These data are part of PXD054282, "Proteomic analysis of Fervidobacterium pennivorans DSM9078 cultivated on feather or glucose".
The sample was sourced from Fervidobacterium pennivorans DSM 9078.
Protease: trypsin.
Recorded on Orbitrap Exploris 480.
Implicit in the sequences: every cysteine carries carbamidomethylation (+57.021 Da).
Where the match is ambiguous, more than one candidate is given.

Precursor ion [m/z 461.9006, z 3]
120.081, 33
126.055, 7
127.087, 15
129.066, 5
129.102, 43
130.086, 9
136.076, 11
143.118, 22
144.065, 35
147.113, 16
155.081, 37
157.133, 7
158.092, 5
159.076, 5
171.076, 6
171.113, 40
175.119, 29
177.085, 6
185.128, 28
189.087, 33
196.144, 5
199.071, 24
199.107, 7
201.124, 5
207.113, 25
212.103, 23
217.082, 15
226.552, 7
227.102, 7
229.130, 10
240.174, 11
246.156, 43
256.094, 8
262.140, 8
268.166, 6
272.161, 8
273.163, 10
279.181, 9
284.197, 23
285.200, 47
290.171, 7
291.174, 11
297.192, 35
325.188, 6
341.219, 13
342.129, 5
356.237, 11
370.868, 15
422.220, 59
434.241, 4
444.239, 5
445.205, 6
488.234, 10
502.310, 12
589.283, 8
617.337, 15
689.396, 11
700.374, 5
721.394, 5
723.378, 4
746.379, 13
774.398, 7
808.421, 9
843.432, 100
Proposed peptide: DTGPGIPEDAQKR (confident, 99%)
Chemical formula: C57H94N18O22 | Precursor error: +0.7 ppm | Explained intensity: 34% | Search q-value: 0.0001 | Source protein: histidine kinase (Ferpe_0081, H9U9Q0) | Residues: 345-357 | Order taken from the database: D1-T2, P4-I6, A10-K12
Interpreted peaks:
843.432,y7
422.220,y7++
189.087,a2
175.119,y1
199.071,b2-H2O
212.103,internal-GPG
370.868,y10+++
617.337,y5
217.082,b2
746.379,y6
502.310,y4
256.094,b3-H2O
268.166,internal-PGI
325.188,internal-GPGI
158.092,y1-NH3
342.129,internal-PED